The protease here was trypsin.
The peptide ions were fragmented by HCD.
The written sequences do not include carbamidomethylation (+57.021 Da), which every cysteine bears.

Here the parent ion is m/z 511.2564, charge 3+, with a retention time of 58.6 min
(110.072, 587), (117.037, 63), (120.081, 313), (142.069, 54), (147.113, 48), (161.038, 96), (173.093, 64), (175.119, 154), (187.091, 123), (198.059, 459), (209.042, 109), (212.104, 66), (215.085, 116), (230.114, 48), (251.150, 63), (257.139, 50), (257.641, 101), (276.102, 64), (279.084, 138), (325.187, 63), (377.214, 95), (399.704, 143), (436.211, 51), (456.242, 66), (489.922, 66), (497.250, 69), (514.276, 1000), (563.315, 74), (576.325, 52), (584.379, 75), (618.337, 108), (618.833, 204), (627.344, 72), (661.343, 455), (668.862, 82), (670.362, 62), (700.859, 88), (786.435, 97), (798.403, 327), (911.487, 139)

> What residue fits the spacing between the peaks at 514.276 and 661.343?
Between the peaks lies a gap of 147.067, matching phenylalanine (F), for which the residue mass is 147.068.

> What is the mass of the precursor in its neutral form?
1530.747 Da, calculated as (m/z − 1.00728) × 3.

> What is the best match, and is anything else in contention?
MM[+15.9949]QTILHFPQNR (confidence 0.85); M[+15.9949]MQTILHFPQNR (confidence 0.15)

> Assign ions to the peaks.
514.276 → y4
110.072 → imm(H)
661.343 → y5
798.403 → y6
120.081 → imm(F)
618.833 → y10-NH3 2+
175.119 → y1
399.704 → y6 2+
911.487 → y7
279.084 → b2
215.085 → b2-CH4SO
618.337 → y10-H2O 2+
257.641 → y4 2+
700.859 → y11 2+
668.862 → y11-CH4SO 2+
563.315 → y9 2+
627.344 → y10 2+
497.250 → y4-NH3
489.922 → precursor-CH4SO 3+
212.104 → internal-QT-H2O
456.242 → y7 2+
276.102 → internal-M[+15.9949]Q
251.150 → internal-LH
670.362 → b6-CH4SO
436.211 → b7 2+
230.114 → internal-QT

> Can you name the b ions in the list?
b2 and b7.

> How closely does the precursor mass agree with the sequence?
The expected m/z is 511.2551, making the error +2.5 ppm.